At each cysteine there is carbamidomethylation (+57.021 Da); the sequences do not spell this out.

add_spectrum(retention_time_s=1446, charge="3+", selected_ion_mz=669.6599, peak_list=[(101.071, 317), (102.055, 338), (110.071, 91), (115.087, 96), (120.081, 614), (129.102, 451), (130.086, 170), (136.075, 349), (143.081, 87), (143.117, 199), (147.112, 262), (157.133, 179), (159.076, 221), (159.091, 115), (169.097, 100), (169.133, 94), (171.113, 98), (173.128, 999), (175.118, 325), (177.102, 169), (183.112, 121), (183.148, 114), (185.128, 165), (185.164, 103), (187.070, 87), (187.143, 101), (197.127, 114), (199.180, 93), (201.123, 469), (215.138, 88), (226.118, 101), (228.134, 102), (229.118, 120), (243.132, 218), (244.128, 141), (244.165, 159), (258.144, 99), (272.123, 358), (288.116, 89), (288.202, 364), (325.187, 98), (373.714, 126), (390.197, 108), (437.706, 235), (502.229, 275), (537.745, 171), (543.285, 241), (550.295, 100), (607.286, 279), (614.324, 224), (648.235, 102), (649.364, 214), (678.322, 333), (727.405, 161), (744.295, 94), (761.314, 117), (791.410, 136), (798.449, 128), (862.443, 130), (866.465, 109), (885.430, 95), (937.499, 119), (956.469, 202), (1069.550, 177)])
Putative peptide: NNM[Oxidation]GNTLLEAAALAGM[Oxidation]DLR
P(correct): 0.90
Could also be: none in contention
Modifications: oxidation on M3 and oxidation on M16; Elemental formula: C81H139N25O30S2; Intensity explained: 23%; Cleavages seen: 7 of 18; Residues whose order the peaks leave open: N1-T6, L7-A11, G15-D17
Peak assignments: 175.118: y1; 288.202: y2; 607.286: y5; 678.322: y6; 791.410: y7; 862.443: y8; 648.235: b6; 543.285: y5-CH4SO; 614.324: y6-CH4SO; 727.405: y7-CH4SO; 798.449: y8-CH4SO; 744.295: b7-NH3; 102.055: imm(E)
Likely also present: EVHAIVPVQVASYLLNEK (3+), giving 147.112: y1; 229.118: b2; 390.197: y3; 550.295: b5; 649.364: b6; 937.499: y8

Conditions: The protease used was trypsin. The mass spectrometer used was Q Exactive HF, with HCD as the fragmentation method.